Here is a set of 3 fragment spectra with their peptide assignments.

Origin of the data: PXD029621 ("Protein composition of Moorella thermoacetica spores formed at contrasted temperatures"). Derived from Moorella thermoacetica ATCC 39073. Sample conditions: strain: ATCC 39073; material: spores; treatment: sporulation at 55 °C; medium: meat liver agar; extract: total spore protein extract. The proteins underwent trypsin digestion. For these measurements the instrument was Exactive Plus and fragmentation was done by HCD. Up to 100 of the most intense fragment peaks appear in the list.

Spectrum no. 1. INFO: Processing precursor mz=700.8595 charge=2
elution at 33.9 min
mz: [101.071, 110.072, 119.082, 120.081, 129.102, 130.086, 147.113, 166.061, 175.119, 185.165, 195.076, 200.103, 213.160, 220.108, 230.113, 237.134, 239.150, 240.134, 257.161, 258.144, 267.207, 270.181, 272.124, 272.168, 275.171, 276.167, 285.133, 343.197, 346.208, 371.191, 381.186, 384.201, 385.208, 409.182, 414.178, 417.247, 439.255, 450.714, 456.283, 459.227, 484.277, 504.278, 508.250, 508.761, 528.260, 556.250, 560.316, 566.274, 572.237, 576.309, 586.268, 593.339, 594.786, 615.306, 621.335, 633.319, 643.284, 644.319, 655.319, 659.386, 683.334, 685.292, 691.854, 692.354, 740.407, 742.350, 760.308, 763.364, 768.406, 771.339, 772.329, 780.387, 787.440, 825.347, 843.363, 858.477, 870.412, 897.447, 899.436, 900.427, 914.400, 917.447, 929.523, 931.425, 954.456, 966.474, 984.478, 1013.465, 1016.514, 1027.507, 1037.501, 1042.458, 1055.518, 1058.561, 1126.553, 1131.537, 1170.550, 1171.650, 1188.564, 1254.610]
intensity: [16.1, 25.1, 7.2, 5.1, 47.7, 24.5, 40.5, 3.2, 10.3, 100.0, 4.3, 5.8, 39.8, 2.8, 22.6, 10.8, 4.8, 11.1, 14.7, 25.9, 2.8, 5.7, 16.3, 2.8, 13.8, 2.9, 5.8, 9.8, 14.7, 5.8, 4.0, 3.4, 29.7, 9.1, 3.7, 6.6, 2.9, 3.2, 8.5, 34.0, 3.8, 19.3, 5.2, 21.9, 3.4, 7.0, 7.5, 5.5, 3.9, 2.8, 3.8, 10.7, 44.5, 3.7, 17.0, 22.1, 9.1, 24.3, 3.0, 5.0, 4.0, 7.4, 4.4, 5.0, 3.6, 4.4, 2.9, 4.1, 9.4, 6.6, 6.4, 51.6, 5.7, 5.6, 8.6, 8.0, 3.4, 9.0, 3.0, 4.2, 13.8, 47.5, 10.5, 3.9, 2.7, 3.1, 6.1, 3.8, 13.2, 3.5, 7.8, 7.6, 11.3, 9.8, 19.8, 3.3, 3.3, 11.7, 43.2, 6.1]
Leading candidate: LVGDVHFESAAQK
Posterior probability: 99%
Close rivals: none
Modified residues: none | Elemental formula: C62H97N17O20 | Calculated mass: 1399.7096 Da | Measured neutral mass: 1399.704 Da
Interpreted peaks:
101.071 → imm(Q)
110.072 → imm(H)
120.081 → imm(F)
129.102 → y1-H2O
130.086 → y1-NH3
147.113 → y1
185.165 → a2
200.103 → int AQ
213.160 → b2
230.113 → int SAA
237.134 → int VH
257.161 → y2-H2O
258.144 → y2-NH3
270.181 → b3
272.124 → int VGD
275.171 → y2
285.133 → int HF
346.208 → y3
371.191 → int VGDV
384.201 → int VHF
385.208 → b4
409.182 → int GDVH
414.178 → int HFE
417.247 → y4
450.714 → y8-NH3++
456.283 → a5
459.227 → y8++
484.277 → b5
504.278 → y5
508.761 → y9++
528.260 → b10++
566.274 → y10++
586.268 → y11-NH3++
593.339 → a6
594.786 → y11++
615.306 → y6-H2O
621.335 → b6
633.319 → y6
644.319 → y12++
691.854 → parent-H2O++
692.354 → parent-NH3++
740.407 → a7
763.364 → y7-NH3
768.406 → b7
780.387 → y7
897.447 → b8
899.436 → y8-H2O
900.427 → y8-NH3
917.447 → y8
966.474 → b9-H2O
984.478 → b9
1016.514 → y9
1037.501 → b10-H2O
1055.518 → b10
1126.553 → b11
1131.537 → y10
1170.550 → y11-H2O
1188.564 → y11
1254.610 → b12

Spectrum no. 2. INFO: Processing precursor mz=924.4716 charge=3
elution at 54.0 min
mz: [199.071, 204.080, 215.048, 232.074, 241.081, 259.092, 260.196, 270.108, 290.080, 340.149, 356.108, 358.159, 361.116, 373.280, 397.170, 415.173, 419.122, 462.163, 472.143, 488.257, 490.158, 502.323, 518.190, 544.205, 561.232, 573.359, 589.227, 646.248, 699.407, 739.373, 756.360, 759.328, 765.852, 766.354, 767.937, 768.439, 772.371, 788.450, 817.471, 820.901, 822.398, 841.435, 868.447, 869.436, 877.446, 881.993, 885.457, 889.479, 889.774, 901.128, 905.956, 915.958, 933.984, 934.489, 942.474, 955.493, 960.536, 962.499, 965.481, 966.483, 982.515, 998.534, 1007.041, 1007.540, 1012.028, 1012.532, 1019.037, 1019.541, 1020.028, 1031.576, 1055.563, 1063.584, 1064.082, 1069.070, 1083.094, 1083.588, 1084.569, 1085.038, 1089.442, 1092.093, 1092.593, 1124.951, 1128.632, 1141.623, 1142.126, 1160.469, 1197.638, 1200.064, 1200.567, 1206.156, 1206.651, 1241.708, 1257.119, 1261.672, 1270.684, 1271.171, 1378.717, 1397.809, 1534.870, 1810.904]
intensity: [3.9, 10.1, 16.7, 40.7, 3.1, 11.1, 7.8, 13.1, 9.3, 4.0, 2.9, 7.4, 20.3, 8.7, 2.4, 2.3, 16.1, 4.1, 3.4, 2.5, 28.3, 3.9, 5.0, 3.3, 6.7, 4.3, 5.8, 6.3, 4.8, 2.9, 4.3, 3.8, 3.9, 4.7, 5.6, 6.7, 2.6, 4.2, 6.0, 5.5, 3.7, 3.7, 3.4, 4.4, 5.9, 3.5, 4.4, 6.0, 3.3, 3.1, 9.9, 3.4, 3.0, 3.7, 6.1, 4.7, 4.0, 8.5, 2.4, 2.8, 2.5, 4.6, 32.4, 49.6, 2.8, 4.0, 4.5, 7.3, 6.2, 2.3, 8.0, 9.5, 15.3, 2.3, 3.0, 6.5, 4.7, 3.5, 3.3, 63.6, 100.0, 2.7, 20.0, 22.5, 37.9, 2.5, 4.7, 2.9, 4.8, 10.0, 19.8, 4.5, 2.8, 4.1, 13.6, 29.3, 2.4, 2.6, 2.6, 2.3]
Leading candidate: AC(cam)EEVGIYSEVHRLPAATSQAELLK
Posterior probability: 99%
Close rivals: none
Modified residues: carbamidomethylation on C2 | Elemental formula: C120H195N33O40S | Calculated mass: 2770.3960 Da | Measured neutral mass: 2770.393 Da
Interpreted peaks:
204.080 → a2
232.074 → b2
241.081 → int EE-H2O
259.092 → int EE
260.196 → y2
290.080 → int C(cam)E
340.149 → int EEV-H2O
358.159 → int EEV
361.116 → b3
373.280 → y3
419.122 → int C(cam)EE
462.163 → a4
490.158 → b4
502.323 → y4
518.190 → int C(cam)EEV
561.232 → a5
573.359 → y5
589.227 → b5
646.248 → b6
699.407 → y13++
759.328 → b7
765.852 → b13++
766.354 → b13++ M+1
767.937 → y14++
768.439 → y14++ M+1
788.450 → y7
817.471 → y15++
822.398 → b14++
881.993 → y16++
960.536 → y9
998.534 → y18-NH3++
1007.041 → y18++
1007.540 → y18++ M+1
1031.576 → y10
1063.584 → y19++
1064.082 → y19++ M+1
1083.094 → y20-H2O++
1083.588 → y20-NH3++
1092.093 → y20++
1092.593 → y20++ M+1
1128.632 → y11
1141.623 → y21++
1142.126 → y21++ M+1
1197.638 → y22-NH3++
1200.064 → b22++
1200.567 → b22++ M+1
1206.156 → y22++
1206.651 → y22++ M+1
1241.708 → y12
1261.672 → y23-H2O++
1397.809 → y13
1534.870 → y14

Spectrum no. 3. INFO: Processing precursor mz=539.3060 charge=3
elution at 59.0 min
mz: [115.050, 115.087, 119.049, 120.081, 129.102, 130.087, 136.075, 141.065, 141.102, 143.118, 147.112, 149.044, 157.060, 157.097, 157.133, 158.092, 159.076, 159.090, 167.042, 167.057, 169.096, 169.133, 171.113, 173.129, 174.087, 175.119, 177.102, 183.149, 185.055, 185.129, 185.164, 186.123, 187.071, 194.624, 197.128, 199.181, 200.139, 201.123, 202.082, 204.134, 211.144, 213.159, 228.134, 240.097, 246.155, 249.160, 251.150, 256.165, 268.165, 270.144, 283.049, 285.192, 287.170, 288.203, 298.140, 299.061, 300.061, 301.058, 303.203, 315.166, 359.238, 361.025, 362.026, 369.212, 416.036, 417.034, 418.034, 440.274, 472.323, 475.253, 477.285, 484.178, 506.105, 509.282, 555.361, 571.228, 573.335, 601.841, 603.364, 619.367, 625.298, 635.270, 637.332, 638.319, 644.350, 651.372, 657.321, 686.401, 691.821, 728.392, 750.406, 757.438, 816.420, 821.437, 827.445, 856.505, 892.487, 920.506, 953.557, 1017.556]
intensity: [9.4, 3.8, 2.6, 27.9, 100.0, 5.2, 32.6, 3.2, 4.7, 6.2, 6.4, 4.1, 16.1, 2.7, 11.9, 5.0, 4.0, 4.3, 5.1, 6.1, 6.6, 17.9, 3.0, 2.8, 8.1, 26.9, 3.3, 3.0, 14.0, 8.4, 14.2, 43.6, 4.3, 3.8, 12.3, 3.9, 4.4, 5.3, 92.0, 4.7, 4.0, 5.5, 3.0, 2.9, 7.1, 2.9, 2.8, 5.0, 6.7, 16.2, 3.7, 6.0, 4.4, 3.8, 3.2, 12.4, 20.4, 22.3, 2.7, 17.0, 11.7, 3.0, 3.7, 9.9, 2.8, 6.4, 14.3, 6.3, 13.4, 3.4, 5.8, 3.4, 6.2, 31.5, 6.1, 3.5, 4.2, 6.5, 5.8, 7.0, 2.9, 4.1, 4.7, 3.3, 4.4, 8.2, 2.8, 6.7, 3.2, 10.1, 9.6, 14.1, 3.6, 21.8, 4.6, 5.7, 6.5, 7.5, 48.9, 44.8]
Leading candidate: SNIVGKPVAM(ox)MLLAR
Posterior probability: 85%
Close rivals: SNIVGKPVAMM(ox)LLAR, probability 15%
Modified residues: oxidation on M10 | Elemental formula: C70H126N20O19S2 | Calculated mass: 1614.8950 Da | Measured neutral mass: 1614.896 Da
Interpreted peaks for the leading candidate:
158.092 → y1-NH3
174.087 → a2
175.119 → y1
185.055 → b2-NH3
202.082 → b2
246.155 → y2
268.165 → int PVA
285.192 → int VGK
287.170 → a3
298.140 → b3-NH3
315.166 → b3
359.238 → y3
472.323 → y4
477.285 → y9-CH4SO++
509.282 → y9++
573.335 → y10++
601.841 → y11++
603.364 → y5
651.372 → y12++
686.401 → y6-CH4SO
757.438 → y7-CH4SO
821.437 → y7
856.505 → y8-CH4SO
920.506 → y8
953.557 → y9-CH4SO
1017.556 → y9